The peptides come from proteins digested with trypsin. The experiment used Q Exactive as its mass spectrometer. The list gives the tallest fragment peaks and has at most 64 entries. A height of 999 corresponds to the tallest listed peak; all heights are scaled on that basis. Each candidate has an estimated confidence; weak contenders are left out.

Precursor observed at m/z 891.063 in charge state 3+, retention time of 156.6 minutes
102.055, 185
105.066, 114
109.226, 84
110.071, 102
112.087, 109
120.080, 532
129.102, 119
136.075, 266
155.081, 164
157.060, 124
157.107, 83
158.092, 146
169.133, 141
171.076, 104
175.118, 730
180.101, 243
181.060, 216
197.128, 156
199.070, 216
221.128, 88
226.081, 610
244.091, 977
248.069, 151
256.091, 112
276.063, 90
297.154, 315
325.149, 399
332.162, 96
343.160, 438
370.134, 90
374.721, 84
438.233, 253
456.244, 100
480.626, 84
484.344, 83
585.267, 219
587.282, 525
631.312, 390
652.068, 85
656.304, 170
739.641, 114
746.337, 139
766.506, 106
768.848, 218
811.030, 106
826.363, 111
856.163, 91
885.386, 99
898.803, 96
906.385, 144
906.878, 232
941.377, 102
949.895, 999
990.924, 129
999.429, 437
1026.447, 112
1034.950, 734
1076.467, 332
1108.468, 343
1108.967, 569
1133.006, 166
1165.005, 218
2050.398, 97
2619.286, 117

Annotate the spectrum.
- 175.118: y1 +R
- 631.312: y5
- 746.337: y6 +D
- 587.282: y10²⁺
- 768.848: y13²⁺ +TFD
- 826.363: y14²⁺ +D
- 906.385: y15²⁺ +C(+57.02)
- 949.895: y16²⁺ +S
- 999.429: y17²⁺ +V
- 1034.950: y18²⁺ +A
- 1108.468: y19²⁺ +M(+15.99)
- 1165.005: y20²⁺ +L
- 244.091: b2 +EN
- 343.160: b3 +V
- 456.244: b4 +L
- 157.107: y1-H2O
- 158.092: y1-NH3
- 941.377: y16-NH3²⁺
- 990.924: y17-NH3²⁺
- 1076.467: y19-CH4SO²⁺
- 1133.006: y20-CH4SO²⁺
- 226.081: b2-H2O
- 325.149: b3-H2O
- 438.233: b4-H2O
- 585.267: b5-H2O
- 656.304: b6-H2O
- 102.055: a1
- 885.386: prec-NH3³⁺
- 248.069: internal-SC(+57.02)
- 276.063: internal-C(+57.02)D
- 332.162: internal-LM(+15.99)A
- 112.087: imm. R-NH3
- 120.080: imm. F
- 1108.967: y19²⁺ M+1

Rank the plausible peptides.
1. ENVLM(+15.99)AVSC(+57.02)DTFDAAREDINNDR (near certain)

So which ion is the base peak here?
m/z: 949.895 | Ion: y16²⁺ | Description: the last 16 residues (SCDTFDAAREDINNDR), charge 2+

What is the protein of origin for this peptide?
Major sperm protein (Bm5393, A0A0J9XQ06), residues 67 to 89.

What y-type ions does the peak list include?
y1, y5, y6, y10, y13, y14, y15, y16, y17, y18, y19 and y20.